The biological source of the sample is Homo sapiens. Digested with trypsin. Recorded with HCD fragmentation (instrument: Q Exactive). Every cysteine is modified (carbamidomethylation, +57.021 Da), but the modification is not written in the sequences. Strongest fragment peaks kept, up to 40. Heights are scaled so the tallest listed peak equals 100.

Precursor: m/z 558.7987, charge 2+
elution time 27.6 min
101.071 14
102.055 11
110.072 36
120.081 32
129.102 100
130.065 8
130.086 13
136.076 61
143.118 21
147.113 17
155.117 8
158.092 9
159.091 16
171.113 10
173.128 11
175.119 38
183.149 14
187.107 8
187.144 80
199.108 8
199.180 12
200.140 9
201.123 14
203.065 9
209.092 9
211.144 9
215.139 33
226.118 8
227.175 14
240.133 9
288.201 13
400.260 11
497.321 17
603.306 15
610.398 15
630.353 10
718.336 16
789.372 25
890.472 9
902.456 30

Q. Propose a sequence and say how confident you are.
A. TLLADQ[Deamidated]GEIR
ID confidence: fairly confident, 95%

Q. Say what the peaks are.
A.
mz,ion
102.055,Imm-E
158.092,y1-NH3
175.119,y1
187.144,a2
215.139,b2
288.201,y2
603.306,y5
718.336,y6
789.372,y7
902.456,y8

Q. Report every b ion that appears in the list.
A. b2.

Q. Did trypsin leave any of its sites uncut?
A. It has none.

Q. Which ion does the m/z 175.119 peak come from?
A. The peak at m/z 175.119 is assigned to y1, which represents the last residue (R), charge 1+.

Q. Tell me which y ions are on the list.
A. y1, y2, y5, y6, y7 and y8.